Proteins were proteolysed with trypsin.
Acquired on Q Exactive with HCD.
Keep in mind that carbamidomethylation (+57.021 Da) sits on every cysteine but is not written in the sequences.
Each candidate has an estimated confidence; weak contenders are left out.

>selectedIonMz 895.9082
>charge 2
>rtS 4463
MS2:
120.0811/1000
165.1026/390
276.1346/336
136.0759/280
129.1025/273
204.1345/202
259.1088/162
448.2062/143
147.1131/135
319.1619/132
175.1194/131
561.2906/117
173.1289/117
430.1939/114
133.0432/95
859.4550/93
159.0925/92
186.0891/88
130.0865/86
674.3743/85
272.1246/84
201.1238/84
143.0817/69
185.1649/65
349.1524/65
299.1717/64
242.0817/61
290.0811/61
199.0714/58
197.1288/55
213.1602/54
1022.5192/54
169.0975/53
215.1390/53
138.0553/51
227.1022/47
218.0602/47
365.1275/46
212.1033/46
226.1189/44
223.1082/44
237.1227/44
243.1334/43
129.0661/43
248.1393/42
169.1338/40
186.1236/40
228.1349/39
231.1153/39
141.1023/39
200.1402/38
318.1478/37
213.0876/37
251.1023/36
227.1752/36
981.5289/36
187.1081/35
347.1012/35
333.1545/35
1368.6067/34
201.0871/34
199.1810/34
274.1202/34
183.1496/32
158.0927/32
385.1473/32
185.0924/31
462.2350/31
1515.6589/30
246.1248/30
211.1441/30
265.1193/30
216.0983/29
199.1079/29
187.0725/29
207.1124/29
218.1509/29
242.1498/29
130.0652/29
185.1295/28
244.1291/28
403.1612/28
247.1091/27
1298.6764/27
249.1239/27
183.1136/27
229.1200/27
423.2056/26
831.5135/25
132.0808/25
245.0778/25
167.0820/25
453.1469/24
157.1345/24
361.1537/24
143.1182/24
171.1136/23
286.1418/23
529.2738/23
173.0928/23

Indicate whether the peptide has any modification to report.
Yes, namely deamidation on N13.

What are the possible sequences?
FQFGCEYGQLIEN[Deamidated]GK, 99%

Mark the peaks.
120.08 is Imm-F, 129.10 is y1-H2O, 130.09 is y1-NH3, 133.04 is Imm-C(cam), 136.08 is Imm-Y, 147.11 is y1, 158.09 is int GQ-CO, 186.09 is int GQ, 186.12 is y2-H2O, 187.11 is y2-NH3, 199.18 is int LI-CO, 204.13 is y2, 215.14 is int IE-CO, 218.06 is int GC, 227.18 is int LI, 242.15 is int QL, 243.13 is int IE, 245.08 is int EN[Deamidated], 248.14 is a2, 259.11 is b2-NH3, 276.13 is b2, 290.08 is int CE, 299.17 is int GQL, 319.16 is y3, 333.15 is int QFG, 347.10 is int GCE, 349.15 is int YGQ, 365.13 is int FGC, 423.21 is b3, 430.19 is y4-H2O, 448.21 is y4, 453.15 is int CEY, 462.24 is int YGQL, 561.29 is y5, 674.37 is y6, 859.46 is y8, 1022.52 is y9, 1368.61 is y12